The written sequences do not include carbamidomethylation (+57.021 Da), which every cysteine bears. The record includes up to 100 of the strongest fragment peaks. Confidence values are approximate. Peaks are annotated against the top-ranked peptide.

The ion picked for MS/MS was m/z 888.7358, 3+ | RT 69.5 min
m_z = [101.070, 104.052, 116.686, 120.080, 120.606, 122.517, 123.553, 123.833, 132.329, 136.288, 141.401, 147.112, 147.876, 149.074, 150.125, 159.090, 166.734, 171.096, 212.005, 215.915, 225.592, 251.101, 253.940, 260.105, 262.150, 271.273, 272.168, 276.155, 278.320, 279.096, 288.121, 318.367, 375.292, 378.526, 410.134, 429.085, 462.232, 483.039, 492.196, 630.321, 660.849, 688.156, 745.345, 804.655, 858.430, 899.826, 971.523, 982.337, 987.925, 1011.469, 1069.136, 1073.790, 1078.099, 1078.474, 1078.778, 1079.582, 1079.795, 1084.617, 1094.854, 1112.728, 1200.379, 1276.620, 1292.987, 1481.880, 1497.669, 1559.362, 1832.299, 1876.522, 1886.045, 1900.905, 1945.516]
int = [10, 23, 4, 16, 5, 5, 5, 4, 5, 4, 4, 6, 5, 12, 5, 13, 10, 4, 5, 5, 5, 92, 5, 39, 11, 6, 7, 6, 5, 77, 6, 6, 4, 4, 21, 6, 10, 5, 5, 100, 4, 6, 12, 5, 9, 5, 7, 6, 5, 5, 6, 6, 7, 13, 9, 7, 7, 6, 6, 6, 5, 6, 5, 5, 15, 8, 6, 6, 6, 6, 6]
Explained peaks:
147.112  y(1)
276.155  y(2)
462.232  y(3)
630.321  y(5)
745.345  y(6)
858.430  y(7)
971.523  y(8)
1084.617  y(9)
1900.905  y(15)
279.096  b(2)
410.134  b(3)
251.101  a(2)
260.105  internal MQ
101.070  immonium Q
104.052  immonium M
159.090  immonium W
Best hit: DYMQPEEDWDRDLLLDPAWEK, very strong, 99%
Calculated mass: 2663.1850 Da | Matched intensity: 56% | Protein's organism: Homo sapiens | Precursor neutral mass: 2663.186 Da | Residues the ladder does not order: D1-Y2, Q4-E6, E7-D12, P17-A18

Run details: organism=Homo sapiens. These are HCD spectra.